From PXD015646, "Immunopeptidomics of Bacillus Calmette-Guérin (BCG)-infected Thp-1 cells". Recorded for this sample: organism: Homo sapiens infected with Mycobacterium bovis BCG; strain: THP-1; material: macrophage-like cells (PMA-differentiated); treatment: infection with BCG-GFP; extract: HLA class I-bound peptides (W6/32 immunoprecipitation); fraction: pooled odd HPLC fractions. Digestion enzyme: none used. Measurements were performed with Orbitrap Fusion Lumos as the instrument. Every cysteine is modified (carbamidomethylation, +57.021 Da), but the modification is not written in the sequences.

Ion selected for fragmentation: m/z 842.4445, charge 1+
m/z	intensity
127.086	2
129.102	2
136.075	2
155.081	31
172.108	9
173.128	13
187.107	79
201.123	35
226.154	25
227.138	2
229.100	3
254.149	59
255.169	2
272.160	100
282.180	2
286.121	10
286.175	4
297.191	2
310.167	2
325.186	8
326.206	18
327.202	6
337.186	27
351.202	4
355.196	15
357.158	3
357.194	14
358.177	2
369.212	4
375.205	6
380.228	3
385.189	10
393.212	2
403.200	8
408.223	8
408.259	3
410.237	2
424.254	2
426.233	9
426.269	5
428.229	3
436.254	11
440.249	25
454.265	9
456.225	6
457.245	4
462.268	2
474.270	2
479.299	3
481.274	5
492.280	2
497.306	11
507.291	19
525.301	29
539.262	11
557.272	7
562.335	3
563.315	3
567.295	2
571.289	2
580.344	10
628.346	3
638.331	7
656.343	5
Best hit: TVAMPGVPA
Match probability: 99%
Lower-ranked matches: nothing close
Elemental formula: C37H63N9O11S
Calculated monoisotopic mass: 841.4368 Da
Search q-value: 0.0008
Protein: Large proline-rich protein BAG6 (BAG6, P46379)
Residues the ladder does not order: T1-V2, P5-G6, P8-A9
Peak annotations:
127.086 internal PG-CO
155.081 internal PG
173.128 a2
187.107 y2
201.123 b2
229.100 internal MP
254.149 internal PGV
272.160 b3
286.121 internal MPG
286.175 y3
325.186 y4-H2O
351.202 internal PGVP
357.158 internal AMPG
375.205 a4
385.189 b4-H2O
403.200 b4
440.249 y5
539.262 b6-H2O
557.272 b6
571.289 y6
628.346 a7
638.331 b7-H2O
656.343 b7